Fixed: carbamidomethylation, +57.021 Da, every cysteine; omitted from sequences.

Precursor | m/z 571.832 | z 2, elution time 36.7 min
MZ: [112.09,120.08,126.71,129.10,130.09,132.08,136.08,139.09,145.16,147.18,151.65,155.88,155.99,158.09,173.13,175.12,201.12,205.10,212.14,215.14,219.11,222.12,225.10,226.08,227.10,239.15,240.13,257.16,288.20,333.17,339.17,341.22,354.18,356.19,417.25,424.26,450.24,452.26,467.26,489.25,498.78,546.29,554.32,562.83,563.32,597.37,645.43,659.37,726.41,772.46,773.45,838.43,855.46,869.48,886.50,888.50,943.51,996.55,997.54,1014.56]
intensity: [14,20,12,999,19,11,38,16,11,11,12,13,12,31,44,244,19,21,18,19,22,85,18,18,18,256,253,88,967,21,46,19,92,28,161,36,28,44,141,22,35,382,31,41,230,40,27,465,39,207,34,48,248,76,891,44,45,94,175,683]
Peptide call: KQNLIEELR
Certainty: 0.99
Formula: C49H87N15O16
Calculated monoisotopic mass: 1141.6455 Da
Explained intensity: 76%
Bond coverage: 8 of 8
Protein: mRNA turnover protein 4 homolog (MRTO4, Q9UKD2)
Location: 23-31
Measured neutral mass: 1141.649 Da
Order not shown by the fragments: none
Matched peaks: y2 (288.20), y7 (886.50), y8 (1014.56), y5 (659.37), y4 (546.29), b2-H2O (239.15), b2-NH3 (240.13), b7 (855.46), y1 (175.12), p-NH3++ (563.32), y6 (772.46), y8-NH3 (997.54), y3 (417.25), b4-NH3 (467.26), y8-H2O (996.55), b3-NH3 (354.18), b2 (257.16), y7-NH3 (869.48), b7-NH3 (838.43), p-H2O++ (562.83), b5 (597.37), b6 (726.41), y8-H2O++ (498.78), y1-NH3 (158.09), int(QNL) (356.19), int(NLI) (341.22), R-NH3 immonium (112.09)

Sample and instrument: The sample material stems from Homo sapiens. Fragmentation was carried out by HCD.